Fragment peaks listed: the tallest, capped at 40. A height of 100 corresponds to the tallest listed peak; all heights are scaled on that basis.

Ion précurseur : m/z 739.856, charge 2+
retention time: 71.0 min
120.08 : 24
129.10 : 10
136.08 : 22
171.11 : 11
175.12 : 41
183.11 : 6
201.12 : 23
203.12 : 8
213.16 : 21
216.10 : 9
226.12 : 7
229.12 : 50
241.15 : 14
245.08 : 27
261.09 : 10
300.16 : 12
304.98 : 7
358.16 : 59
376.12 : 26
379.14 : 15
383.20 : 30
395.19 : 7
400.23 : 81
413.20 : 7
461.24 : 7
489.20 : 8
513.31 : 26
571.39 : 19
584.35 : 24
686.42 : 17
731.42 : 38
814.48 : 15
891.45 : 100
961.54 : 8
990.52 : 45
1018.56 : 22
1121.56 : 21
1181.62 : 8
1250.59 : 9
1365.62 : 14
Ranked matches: {"IDEMVC[Carbamidomethyl]FALPQR": 0.99}
Matched intensity: 75%
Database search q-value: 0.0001
Species: Mus musculus
Observed mass: 1477.697 Da
Residues the ladder does not order: P10-Q11
Annotated peaks: y(1) (175.12) | y(3) (400.23) | y(4) (513.31) | y(5) (584.35) | y(6) (731.42) | y(7) (891.45) | y(8) (990.52) | y(9) (1121.56) | y(10) (1250.59) | y(11) (1365.62) | b(2) (229.12) | b(3) (358.16) | b(4) (489.20) | y(3)-NH3 (383.20) | a(2) (201.12) | int PQ (226.12) | int DE (245.08) | int EM (261.09) | int DEM (376.12) | int C[Carbamidomethyl]FA (379.14) | Imm-F (120.08)

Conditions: This one is from Mus musculus. Sample details: material: male germ cells; fraction: fraction 3. The proteins had been digested by trypsin. The mass spectrometer used was Q Exactive HF, with HCD as the fragmentation method.